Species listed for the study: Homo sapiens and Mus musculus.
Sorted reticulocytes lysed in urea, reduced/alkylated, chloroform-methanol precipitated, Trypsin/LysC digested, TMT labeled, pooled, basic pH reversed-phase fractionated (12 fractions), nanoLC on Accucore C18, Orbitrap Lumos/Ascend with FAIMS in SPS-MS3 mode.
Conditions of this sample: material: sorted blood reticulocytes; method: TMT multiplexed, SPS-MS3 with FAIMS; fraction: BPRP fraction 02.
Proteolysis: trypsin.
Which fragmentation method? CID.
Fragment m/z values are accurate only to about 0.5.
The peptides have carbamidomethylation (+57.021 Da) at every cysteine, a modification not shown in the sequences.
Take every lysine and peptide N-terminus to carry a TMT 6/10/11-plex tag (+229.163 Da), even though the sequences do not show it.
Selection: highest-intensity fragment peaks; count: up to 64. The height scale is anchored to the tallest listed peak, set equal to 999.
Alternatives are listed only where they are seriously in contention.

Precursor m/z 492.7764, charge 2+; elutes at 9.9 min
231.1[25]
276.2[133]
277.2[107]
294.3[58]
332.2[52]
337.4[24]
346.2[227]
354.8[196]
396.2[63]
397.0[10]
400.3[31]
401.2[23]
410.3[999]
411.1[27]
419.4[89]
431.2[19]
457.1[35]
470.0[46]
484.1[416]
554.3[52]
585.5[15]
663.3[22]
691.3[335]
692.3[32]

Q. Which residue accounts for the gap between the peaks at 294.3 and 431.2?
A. The two peaks differ by 136.9; this matches histidine (H), residue mass 137.1.

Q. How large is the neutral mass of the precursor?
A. Neutral mass: 983.538 Da; formula: (m/z − 1.00728) × 2.

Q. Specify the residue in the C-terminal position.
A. F, that is, phenylalanine.

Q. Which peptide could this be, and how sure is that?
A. AVGPHQF
Confidence: firm, 98%

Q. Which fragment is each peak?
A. 410.3 is b6++, 484.1 is prec-H2O++, 691.3 is b5+, 346.2 is b5++, 276.2 is y2-H2O+, 294.3 is y2+, 554.3 is b4+, 457.1 is b3+, 692.3 is b5+ iso1, 400.3 is b2+, 431.2 is y3+